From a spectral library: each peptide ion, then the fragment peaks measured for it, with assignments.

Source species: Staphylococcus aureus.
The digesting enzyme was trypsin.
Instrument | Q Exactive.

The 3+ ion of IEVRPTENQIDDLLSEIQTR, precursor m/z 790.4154
120.081 = 2
122.081 = 3
147.113 = 1
175.119 = 5 y1
197.128 = 2
199.180 = 4 LL-CO internal
201.123 = 3 LS internal
215.139 = 6 a2
216.722 = 1
217.081 = 2 SE internal
224.139 = 1
227.175 = 2 LL internal
229.118 = 3 EV internal
239.149 = 1
242.149 = 1 QI internal
243.108 = 3 NQ internal
243.133 = 12 b2
276.166 = 6 y2
312.154 = 3 LSE-H2O internal
316.151 = 1
322.473 = 1
330.164 = 2 LSE internal
342.201 = 4 b3
344.144 = 9 IDD internal
386.215 = 2 y3-H2O
404.225 = 14 y3
457.228 = 3 IDDL internal
461.737 = 1 b8-NH3^2
469.753 = 2
477.734 = 2
485.246 = 1
498.303 = 13 b4
517.308 = 24 y4
559.795 = 1
582.308 = 3 b10-NH3^2
585.286 = 2
586.242 = 2
591.785 = 1
600.346 = 2
628.341 = 2 y5-H2O
646.350 = 22 y5
649.804 = 2
688.334 = 2
696.404 = 2 b6
714.387 = 4
726.351 = 3
733.382 = 100 y6
753.881 = 3 b13-NH3^2
825.445 = 15 b7
828.455 = 3 y7-H2O
846.466 = 65 y7
913.388 = 4
921.487 = 2
936.505 = 3
939.487 = 27 b8
954.462 = 5
956.516 = 14
959.551 = 9 y8
961.462 = 2
968.464 = 1
1039.549 = 3 a9
1039.553 = 6
1049.538 = 5 b9-H2O
1050.522 = 5 b9-NH3
1054.542 = 2
1067.546 = 66 b9
1074.577 = 17 y9
1123.585 = 2
1135.608 = 6
1135.615 = 2
1152.635 = 5 a10
1168.560 = 4
1171.599 = 3 y10-H2O
1180.626 = 6
1180.633 = 6 b10
1189.603 = 41 y10
1278.633 = 2 b11-NH3
1295.663 = 3 b11
1297.626 = 2
1302.686 = 8 y11
1352.654 = 2
1392.671 = 4 b12-H2O
1394.670 = 3
1410.682 = 44 b12
1457.787 = 6
1467.985 = 2
1477.761 = 2
1478.750 = 5
1495.769 = 4 a13
1512.700 = 2
1523.772 = 11 b13
1561.804 = 3
1953.907 = 5
2127.094 = 2 y18
2220.798 = 2
Posterior probability: 99%

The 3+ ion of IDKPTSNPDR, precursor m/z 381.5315
132.871 = 5
145.582 = 6
147.289 = 6
163.577 = 8
175.118 = 13 y1
179.400 = 6
189.329 = 7
192.335 = 7
206.868 = 8
209.092 = 8
210.670 = 7
221.230 = 7
226.118 = 17
234.097 = 10
239.601 = 7
282.087 = 9
340.006 = 9
387.198 = 34 y3
393.691 = 14 y7^2
531.448 = 11
588.272 = 24 y5
689.321 = 20 y6
786.371 = 100 y7
986.680 = 10
1171.279 = 11
Posterior probability: 99%

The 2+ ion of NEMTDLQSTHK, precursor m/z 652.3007
129.102 = 3 y1-H2O
130.086 = 2 y1-NH3
147.113 = 4 y1
156.077 = 2
171.076 = 3
181.061 = 5
185.056 = 6
185.092 = 2
198.087 = 3
199.071 = 14
216.098 = 41 a2
226.082 = 25 b2-H2O
229.117 = 1 DL internal
233.095 = 4 MT internal
239.114 = 2 TH internal
244.092 = 61 b2
266.161 = 9 y2-H2O
271.074 = 2
274.092 = 4
284.171 = 18 y2
313.085 = 1
326.147 = 2 STH internal
330.112 = 2 MTD-H2O internal
330.166 = 2 TDL internal
340.096 = 2
344.127 = 2
344.156 = 1
348.123 = 3 MTD internal
357.123 = 2 b3-H2O
358.107 = 5 b3-NH3
375.133 = 24 b3
385.219 = 6 y3
431.159 = 2
433.210 = 2
441.144 = 2
454.241 = 4 y4-H2O
456.233 = 2 y8-H2O^2
459.155 = 5 b4-NH3
469.139 = 2
472.251 = 28 y4
476.181 = 3 b4
487.151 = 4
500.232 = 2
527.250 = 2
555.186 = 2
567.287 = 2
573.197 = 2 b5-H2O
577.269 = 5
582.300 = 4 y5-H2O
583.283 = 12 y5-NH3
591.208 = 3 b5
600.312 = 18 y5
604.273 = 2
613.277 = 2
671.294 = 2
676.296 = 3
682.317 = 4
687.367 = 6
695.383 = 4 y6-H2O
700.327 = 3
713.393 = 32 y6
742.331 = 2
750.904 = 8
765.352 = 3
777.346 = 2
783.362 = 3
792.394 = 2
801.374 = 5
810.410 = 4 y7-H2O
828.420 = 47 y7
831.929 = 3
842.393 = 2
868.394 = 2
877.872 = 2
883.370 = 2
885.440 = 2
886.401 = 2
893.449 = 2
896.394 = 3
911.457 = 11 y8-H2O
914.404 = 4
929.468 = 100 y8
932.417 = 5
939.451 = 3
970.804 = 2
1016.495 = 2
1042.496 = 12
1042.500 = 5 y9-H2O
1060.507 = 93 y9
1061.401 = 3
1109.334 = 2
1171.537 = 7 y10-H2O
1181.532 = 3
1189.548 = 5 y10
1199.534 = 20
1211.540 = 2
1250.547 = 4
1267.575 = 6
1285.586 = 3
1297.723 = 10
Posterior probability: 99%